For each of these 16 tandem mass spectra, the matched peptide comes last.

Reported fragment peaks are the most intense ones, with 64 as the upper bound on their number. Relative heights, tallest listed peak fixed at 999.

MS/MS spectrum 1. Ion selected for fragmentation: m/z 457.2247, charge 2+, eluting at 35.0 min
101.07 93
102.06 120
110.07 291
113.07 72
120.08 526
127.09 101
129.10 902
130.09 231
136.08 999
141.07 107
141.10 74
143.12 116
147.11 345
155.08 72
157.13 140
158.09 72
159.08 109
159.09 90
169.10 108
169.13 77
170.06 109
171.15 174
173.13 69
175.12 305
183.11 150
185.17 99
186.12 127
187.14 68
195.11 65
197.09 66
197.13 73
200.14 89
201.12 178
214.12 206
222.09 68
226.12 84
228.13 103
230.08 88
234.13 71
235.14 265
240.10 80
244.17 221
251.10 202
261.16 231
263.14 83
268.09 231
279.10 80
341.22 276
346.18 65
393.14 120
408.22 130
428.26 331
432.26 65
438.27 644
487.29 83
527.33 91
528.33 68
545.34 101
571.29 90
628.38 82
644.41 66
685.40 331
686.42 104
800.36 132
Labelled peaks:
ion	m/z
y1+	147.11
y2+	261.16
y3+	408.22
y4+	571.29
y6+	800.36
b2+	228.13
y1-H2O+	129.10
y1-NH3+	130.09
a2+	200.14
NDY internal	393.14
immonium F	120.08
immonium Y	136.08
Call: INDYFNK
Match confidence: 99%

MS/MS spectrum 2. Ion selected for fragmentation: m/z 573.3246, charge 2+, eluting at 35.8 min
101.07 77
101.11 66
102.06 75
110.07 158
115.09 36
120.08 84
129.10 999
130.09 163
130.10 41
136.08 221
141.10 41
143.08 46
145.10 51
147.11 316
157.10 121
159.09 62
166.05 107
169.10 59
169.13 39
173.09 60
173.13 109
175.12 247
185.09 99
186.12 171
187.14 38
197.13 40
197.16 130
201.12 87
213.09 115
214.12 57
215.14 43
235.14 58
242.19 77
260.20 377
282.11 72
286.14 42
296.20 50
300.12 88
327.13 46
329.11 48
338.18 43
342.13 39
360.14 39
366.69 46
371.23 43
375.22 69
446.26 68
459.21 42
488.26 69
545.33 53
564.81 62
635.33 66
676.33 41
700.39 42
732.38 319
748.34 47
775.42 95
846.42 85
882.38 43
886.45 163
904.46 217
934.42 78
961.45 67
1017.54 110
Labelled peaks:
ion	m/z
y1+	147.11
y2+	260.20
y3+	375.22
y4+	446.26
y5+	545.33
y7+	775.42
y8+	904.46
y9+	1017.54
b2+	242.19
b3+	371.23
b6+	700.39
b8+	886.45
y1-H2O+	129.10
y1-NH3+	130.09
a1+	101.11
precursor-NH3++	564.81
VAD internal	286.14
ETE-H2O internal	342.13
ETE internal	360.14
ETEV internal	459.21
immonium E	102.06
Call: KIETEVADLK
Match confidence: 99%

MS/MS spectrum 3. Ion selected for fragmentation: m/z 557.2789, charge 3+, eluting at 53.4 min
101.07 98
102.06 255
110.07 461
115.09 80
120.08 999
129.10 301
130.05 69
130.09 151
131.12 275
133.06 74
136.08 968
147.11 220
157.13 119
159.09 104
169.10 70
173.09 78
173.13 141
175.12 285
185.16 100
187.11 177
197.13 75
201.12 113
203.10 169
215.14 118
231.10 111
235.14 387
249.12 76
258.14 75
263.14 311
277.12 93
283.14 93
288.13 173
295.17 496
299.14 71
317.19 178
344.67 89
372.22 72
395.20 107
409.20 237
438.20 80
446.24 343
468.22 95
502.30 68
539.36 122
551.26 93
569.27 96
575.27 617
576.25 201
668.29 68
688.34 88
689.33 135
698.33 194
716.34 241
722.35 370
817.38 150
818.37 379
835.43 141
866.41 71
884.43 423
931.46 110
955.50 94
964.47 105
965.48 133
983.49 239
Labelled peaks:
ion	m/z
y1+	175.12
y3+	317.19
y4+	446.24
y5+	575.27
y6+	722.35
y7+	835.43
y8+	964.47
b4-H2O+	438.20
b5-NH3+	576.25
b5-H2O++	288.13
b6-H2O+	688.34
b6-NH3+	689.33
b6-H2O++	344.67
b7-H2O+	817.38
b7-NH3+	818.37
b7-H2O++	409.20
b8-NH3+	931.46
a1+	101.07
TE-CO internal	203.10
TE internal	231.10
FE-CO internal	249.12
FE internal	277.12
immonium E	102.06
immonium H	110.07
immonium F	120.08
Call: QPTEHLEIFEEAAR
Match confidence: 99%

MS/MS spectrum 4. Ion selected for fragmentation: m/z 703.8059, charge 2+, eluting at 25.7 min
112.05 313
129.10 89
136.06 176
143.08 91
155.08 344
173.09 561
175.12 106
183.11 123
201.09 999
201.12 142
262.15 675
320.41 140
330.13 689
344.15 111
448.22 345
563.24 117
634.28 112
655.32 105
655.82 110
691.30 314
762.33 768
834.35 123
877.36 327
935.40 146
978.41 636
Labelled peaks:
ion	m/z
y1+	175.12
y2+	262.15
y4+	448.22
y5+	563.24
y6+	634.28
y7+	691.30
y8+	762.33
y9+	877.36
y10+	978.41
b2+	201.09
b3+	330.13
a2+	173.09
VT-H2O internal	183.11
VT internal	201.12
Call: AEEVTDAGADADSR
Match confidence: 99%

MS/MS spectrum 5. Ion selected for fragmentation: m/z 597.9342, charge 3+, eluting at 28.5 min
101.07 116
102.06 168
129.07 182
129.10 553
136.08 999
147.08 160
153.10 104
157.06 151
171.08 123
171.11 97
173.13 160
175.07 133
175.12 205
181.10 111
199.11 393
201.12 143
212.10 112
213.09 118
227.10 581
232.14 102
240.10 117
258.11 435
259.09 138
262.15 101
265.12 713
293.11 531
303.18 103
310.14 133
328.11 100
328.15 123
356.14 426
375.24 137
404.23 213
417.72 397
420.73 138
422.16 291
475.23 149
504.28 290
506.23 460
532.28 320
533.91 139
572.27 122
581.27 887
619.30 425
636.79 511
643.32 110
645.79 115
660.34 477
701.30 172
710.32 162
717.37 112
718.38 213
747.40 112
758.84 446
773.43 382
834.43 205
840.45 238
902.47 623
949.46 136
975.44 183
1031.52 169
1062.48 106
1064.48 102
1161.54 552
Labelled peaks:
ion	m/z
y1+	175.12
y2+	262.15
y3+	375.24
y4+	504.28
y5+	619.30
y6+	747.40
y7+	834.43
y7++	417.72
y8+	949.46
y8++	475.23
y9+	1064.48
y10+	1161.54
y10++	581.27
y11++	645.79
y12++	710.32
y13++	758.84
y13+++	506.23
b2+	175.07
y10-H2O++	572.27
y11-H2O++	636.79
y12-H2O++	701.30
b2-H2O+	157.06
b3-H2O+	258.11
a2+	147.08
TPE-H2O internal	310.14
PDD internal	328.11
TPE internal	328.15
PEE internal	356.14
immonium E	102.06
Call: SSTPEEPDDSKDELSR
Match confidence: 99%

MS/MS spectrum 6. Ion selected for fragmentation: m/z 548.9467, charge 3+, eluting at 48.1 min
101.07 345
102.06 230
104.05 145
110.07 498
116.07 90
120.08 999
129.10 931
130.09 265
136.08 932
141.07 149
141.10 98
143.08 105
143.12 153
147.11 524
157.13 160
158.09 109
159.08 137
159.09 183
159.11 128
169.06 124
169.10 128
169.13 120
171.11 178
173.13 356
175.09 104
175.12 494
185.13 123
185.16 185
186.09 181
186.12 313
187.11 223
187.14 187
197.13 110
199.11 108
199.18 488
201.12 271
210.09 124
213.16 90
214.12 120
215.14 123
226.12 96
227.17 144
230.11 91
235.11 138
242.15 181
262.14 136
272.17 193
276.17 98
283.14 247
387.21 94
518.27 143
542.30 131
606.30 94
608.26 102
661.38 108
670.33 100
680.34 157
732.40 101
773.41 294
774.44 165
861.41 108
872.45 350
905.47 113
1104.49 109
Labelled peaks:
ion	m/z
y1+	147.11
y2+	262.14
y7+	861.41
y9+	1104.49
b2+	201.12
y1-H2O+	129.10
y1-NH3+	130.09
y6-H2O+	680.34
y10-NH3++	608.26
a2+	173.13
immonium Q	101.07
immonium E	102.06
immonium H	110.07
immonium Y	136.08
Call: LSVLQNEYEHAVDK
Match confidence: 90%

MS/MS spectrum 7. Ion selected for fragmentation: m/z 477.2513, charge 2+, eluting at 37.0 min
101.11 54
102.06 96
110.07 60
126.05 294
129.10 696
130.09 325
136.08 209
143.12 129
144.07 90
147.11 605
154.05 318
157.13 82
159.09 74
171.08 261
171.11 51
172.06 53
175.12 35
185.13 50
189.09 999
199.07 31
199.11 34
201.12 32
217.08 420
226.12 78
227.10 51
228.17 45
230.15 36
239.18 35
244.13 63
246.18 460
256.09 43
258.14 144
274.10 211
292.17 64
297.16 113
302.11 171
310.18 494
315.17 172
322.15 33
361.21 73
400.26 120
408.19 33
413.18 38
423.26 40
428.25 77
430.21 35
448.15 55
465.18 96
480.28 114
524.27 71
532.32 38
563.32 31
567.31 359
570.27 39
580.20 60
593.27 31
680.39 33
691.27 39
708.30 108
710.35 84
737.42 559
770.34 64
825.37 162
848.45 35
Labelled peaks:
ion	m/z
y1+	147.11
y2+	310.18
y3+	423.26
y4+	480.28
y5+	567.31
y6+	680.39
y7+	737.42
b2+	217.08
b3+	274.10
y1-H2O+	129.10
y1-NH3+	130.09
y2-H2O+	292.17
y8-H2O+	848.45
b2-H2O+	199.07
b3-H2O+	256.09
a2+	189.09
GI-CO internal	143.12
GI internal	171.11
IS internal	201.12
GIS internal	258.14
GISG internal	315.17
immonium K	101.11
immonium E	102.06
immonium Y	136.08
Call: SEGISGIYK
Match confidence: 99%

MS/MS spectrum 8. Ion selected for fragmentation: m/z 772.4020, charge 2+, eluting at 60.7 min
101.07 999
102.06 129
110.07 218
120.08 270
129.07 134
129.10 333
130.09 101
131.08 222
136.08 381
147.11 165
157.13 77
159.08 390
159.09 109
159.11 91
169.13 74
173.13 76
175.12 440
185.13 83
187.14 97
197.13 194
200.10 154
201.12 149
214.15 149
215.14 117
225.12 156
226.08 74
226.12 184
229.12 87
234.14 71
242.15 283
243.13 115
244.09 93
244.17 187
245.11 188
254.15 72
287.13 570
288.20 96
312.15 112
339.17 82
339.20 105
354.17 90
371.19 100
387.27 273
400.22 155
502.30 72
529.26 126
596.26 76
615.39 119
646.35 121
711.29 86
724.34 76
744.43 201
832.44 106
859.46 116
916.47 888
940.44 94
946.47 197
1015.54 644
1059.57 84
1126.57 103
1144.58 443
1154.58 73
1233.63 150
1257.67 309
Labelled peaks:
ion	m/z
y1+	175.12
y2+	288.20
y3+	387.27
y4+	502.30
y5+	615.39
y6+	744.43
y7+	859.46
y8+	916.47
y9+	1015.54
y10+	1144.58
y11+	1257.67
b2+	159.08
b3+	287.13
b4+	400.22
b5+	529.26
y10-H2O+	1126.57
a2+	131.08
AQ internal	200.10
EV-CO internal	201.12
QL-CO internal	214.15
LE-CO internal	215.14
LE-H2O internal	225.12
EV internal	229.12
QL internal	242.15
LE internal	243.13
QLE internal	371.19
immonium Q	101.07
immonium E	102.06
Call: SAQLEVGDEIDVIR
Match confidence: 99%

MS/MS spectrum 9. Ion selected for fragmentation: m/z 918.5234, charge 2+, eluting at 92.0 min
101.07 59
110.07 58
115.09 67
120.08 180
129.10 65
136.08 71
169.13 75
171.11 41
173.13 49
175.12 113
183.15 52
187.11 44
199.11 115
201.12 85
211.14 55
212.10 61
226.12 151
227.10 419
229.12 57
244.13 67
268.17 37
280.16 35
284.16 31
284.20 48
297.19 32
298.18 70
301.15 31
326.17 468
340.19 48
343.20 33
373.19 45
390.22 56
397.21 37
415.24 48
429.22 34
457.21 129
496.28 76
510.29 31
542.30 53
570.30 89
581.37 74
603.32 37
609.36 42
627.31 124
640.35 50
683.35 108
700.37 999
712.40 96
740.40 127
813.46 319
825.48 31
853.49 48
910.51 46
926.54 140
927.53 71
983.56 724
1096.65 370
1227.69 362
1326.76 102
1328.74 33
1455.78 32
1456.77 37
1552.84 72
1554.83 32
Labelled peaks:
ion	m/z
y1+	175.12
y7+	603.32
y8+	700.37
y9+	813.46
y10+	926.54
y11+	983.56
y12+	1096.65
y13+	1227.69
y14+	1326.76
b2+	171.11
b3+	284.20
b5+	510.29
b6+	609.36
b7+	740.40
b8+	853.49
b9+	910.51
y8-NH3+	683.35
a6+	581.37
a7+	712.40
TV-CO internal	173.13
LP-CO internal	183.15
PE-CO internal	199.11
TV internal	201.12
LP internal	211.14
PGG internal	212.10
PE internal	227.10
EV internal	229.12
GLP internal	268.17
PEV internal	326.17
LPE internal	340.19
GLPE internal	397.21
MLGL internal	415.24
PEVM internal	457.21
PEVML internal	570.30
PEVMLG internal	627.31
Call: LGLPEVMLGLLPGGGGTVR
Match confidence: 99%

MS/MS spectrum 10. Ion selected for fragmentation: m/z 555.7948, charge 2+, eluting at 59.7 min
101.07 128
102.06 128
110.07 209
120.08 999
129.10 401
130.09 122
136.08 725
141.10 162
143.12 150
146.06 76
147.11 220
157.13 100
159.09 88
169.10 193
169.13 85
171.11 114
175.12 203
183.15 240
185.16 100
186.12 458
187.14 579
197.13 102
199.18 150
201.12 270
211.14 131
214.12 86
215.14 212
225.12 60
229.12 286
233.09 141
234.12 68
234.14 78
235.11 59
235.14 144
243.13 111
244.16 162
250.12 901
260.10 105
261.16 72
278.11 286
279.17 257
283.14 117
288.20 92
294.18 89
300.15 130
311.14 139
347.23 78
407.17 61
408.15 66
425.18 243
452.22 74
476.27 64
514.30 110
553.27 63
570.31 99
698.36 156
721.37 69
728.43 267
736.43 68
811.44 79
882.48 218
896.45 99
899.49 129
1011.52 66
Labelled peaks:
ion	m/z
y1+	147.11
y2+	244.16
y7+	896.45
b2+	215.14
y1-H2O+	129.10
y1-NH3+	130.09
b2-H2O+	197.13
a2+	187.14
FYN internal	425.18
immonium F	120.08
immonium Y	136.08
Call: TLDFYNLPK
Match confidence: 90%

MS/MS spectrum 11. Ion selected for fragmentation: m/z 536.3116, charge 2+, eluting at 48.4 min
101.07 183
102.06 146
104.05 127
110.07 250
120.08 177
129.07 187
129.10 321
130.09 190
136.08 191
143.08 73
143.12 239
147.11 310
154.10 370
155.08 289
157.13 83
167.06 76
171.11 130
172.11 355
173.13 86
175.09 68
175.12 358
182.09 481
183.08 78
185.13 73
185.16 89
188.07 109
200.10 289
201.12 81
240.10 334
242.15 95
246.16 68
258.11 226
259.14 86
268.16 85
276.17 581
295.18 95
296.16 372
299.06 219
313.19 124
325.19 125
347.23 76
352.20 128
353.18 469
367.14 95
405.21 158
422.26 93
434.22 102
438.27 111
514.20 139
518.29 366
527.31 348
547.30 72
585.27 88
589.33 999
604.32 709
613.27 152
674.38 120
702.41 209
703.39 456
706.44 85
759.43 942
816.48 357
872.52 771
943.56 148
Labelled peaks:
ion	m/z
y1+	175.12
y2+	276.17
y3+	405.21
y4+	518.29
y5+	589.33
y6+	702.41
y7+	759.43
y8+	872.52
y9+	943.56
b2+	200.10
b3+	313.19
y2-NH3+	259.14
b2-H2O+	182.09
b2-NH3+	183.08
b3-H2O+	295.18
b3-NH3+	296.16
b4-H2O+	352.20
b4-NH3+	353.18
a1+	101.07
a2+	172.11
precursor-H2O++	527.31
LG-CO internal	143.12
AL-CO internal	157.13
LG internal	171.11
AL internal	185.13
ALG internal	242.15
immonium E	102.06
Call: QALGIALETR
Match confidence: 99%

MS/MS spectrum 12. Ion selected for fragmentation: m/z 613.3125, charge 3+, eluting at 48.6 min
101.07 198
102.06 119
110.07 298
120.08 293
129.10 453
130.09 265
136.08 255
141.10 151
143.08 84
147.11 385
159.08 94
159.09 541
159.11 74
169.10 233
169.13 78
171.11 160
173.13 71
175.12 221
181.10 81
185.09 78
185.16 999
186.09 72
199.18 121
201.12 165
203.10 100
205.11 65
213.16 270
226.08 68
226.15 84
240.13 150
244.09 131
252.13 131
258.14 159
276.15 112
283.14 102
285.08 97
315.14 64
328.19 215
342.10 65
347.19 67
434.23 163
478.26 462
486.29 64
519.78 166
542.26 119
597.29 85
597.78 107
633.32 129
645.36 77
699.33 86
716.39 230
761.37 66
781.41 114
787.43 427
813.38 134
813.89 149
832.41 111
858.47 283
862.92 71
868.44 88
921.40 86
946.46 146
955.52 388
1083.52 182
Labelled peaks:
ion	m/z
y1+	147.11
y2+	276.15
y3+	347.19
y4+	434.23
y6+	633.32
y7+	761.37
y8+	832.41
y9+	946.46
y10+	1083.52
y10++	542.26
y12++	699.33
y14++	813.38
y15++	862.92
b2+	213.16
b3+	328.19
y1-H2O+	129.10
y1-NH3+	130.09
y2-H2O+	258.14
y11-H2O++	597.29
y11-NH3++	597.78
a2+	185.16
SA internal	159.08
NA internal	186.09
WQ internal	315.14
immonium Q	101.07
immonium E	102.06
immonium H	110.07
immonium W	159.09
y14++ isotope	813.89
Call: LVDLWQHNAQAQSAEK
Match confidence: 99%

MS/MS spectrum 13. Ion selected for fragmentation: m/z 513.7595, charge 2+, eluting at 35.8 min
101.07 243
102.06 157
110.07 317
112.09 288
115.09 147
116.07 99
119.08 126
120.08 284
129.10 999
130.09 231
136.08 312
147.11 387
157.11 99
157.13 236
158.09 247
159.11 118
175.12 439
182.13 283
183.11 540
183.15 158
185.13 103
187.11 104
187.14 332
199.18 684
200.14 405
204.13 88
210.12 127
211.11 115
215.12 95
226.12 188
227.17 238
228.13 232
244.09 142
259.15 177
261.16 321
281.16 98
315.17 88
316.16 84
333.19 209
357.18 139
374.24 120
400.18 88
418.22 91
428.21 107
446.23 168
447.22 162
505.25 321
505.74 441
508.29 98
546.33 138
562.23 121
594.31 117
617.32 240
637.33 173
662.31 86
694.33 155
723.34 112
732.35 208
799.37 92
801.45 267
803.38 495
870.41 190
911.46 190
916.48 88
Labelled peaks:
ion	m/z
y1+	175.12
y3+	333.19
y6+	723.34
y7+	870.41
b3+	418.22
b5+	694.33
y1-H2O+	157.11
y1-NH3+	158.09
y2-NH3+	215.12
y3-NH3+	316.16
precursor-NH3++	505.25
immonium E	102.06
immonium R-NH3	112.09
immonium F	120.08
Call: RFNFETGR
Match confidence: 99%

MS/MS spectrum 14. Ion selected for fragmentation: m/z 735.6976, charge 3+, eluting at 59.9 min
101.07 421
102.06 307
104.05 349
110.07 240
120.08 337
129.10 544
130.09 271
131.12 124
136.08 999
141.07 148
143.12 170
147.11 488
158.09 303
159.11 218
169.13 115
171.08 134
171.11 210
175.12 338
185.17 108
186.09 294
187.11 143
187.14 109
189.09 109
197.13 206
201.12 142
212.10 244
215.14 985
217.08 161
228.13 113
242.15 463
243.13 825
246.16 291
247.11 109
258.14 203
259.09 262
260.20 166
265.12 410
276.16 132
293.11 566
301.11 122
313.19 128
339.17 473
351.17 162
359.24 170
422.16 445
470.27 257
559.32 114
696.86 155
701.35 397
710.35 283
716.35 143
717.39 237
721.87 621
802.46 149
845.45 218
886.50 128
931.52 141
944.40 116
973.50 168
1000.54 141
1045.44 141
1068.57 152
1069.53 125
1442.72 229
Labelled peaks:
ion	m/z
y1+	147.11
y2+	260.20
y7+	802.46
y8+	931.52
y9+	1068.57
y12+	1442.72
y12++	721.87
b2+	243.13
y1-H2O+	129.10
y1-NH3+	130.09
a2+	215.14
EYE internal	422.16
immonium E	102.06
immonium H	110.07
immonium Y	136.08
Call: IEYEEVPNYHESVLENLK
Match confidence: 90%

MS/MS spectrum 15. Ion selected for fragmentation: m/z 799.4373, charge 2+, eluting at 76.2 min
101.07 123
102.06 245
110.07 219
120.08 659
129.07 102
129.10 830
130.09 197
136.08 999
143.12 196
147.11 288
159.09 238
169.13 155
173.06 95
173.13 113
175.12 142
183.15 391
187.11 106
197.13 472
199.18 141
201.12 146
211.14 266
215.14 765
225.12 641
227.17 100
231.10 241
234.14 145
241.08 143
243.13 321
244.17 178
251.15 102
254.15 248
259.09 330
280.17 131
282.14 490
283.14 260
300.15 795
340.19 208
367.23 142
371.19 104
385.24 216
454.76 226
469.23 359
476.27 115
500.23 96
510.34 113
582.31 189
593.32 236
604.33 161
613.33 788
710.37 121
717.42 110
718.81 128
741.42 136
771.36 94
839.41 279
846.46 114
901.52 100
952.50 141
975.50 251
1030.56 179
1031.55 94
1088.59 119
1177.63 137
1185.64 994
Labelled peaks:
ion	m/z
y1+	147.11
y2+	234.14
y4+	476.27
y5+	604.33
y6+	717.42
y7+	846.46
y8+	975.50
y9+	1088.59
y10+	1185.64
y10++	593.32
b2+	243.13
b3+	300.15
y1-H2O+	129.10
y1-NH3+	130.09
b2-H2O+	225.12
b3-H2O+	282.14
a1+	102.06
a2+	215.14
PLE internal	340.19
PLEE internal	469.23
PLEEI internal	582.31
PLEEIQ internal	710.37
immonium Q	101.07
Call: EIGLPLEEIQEISK
Match confidence: 99%

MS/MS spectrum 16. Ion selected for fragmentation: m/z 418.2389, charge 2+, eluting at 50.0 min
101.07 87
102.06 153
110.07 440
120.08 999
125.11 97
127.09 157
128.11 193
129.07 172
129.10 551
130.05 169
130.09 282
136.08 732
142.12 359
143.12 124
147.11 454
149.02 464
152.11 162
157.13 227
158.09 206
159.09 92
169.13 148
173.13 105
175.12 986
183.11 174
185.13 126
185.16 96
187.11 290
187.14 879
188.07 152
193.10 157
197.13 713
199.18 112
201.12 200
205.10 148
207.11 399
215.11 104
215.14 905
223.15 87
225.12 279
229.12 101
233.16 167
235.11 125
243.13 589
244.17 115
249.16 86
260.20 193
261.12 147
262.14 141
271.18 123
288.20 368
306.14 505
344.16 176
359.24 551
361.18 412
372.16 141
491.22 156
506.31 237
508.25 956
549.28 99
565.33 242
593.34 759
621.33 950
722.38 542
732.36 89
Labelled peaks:
ion	m/z
y1+	175.12
y2+	288.20
y3+	359.24
y4+	506.31
y5+	593.34
b2+	243.13
y1-NH3+	158.09
y2-NH3+	271.18
b2-H2O+	225.12
a1+	102.06
a2+	215.14
SFA internal	306.14
immonium F	120.08
Call: EISFAIR
Match confidence: 99%

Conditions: The sample was prepared from Drosophila melanogaster. Protease: trypsin. Instrument: Q Exactive; fragmentation: HCD.